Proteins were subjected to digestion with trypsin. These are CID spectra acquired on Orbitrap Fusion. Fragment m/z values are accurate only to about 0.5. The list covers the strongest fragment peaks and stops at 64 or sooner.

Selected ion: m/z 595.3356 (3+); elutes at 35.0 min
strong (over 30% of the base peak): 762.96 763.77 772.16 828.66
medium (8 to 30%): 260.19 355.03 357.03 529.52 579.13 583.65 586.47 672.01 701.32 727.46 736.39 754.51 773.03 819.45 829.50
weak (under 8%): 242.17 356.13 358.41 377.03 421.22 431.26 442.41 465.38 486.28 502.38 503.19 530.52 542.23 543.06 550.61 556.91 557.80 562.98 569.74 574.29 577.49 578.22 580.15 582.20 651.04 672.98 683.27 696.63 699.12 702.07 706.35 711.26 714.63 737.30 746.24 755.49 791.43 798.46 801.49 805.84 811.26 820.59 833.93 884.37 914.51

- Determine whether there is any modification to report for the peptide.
  No reportable modification.

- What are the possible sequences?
  KIAEGLDAAGRAQQDLK (prob. 0.99)

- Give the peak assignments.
  y2 = 260.19, y10++ = 529.52, y13++ = 672.01, b7 = 727.46, y14++ = 736.39, b15++ = 762.96, y15++ = 772.16, b8 = 798.46, b16++ or y16-H2O++ = 819.45, y16++ = 828.66

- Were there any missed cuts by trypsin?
  2; cleavage was missed after K1 and R11.

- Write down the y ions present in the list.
  y2, y10, y13, y14, y15 and y16.

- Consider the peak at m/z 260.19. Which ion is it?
  The ion y2 gives the peak at m/z 260.19; it corresponds to the last 2 residues (LK), charge 1+.

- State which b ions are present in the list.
  b7, b8 and b15.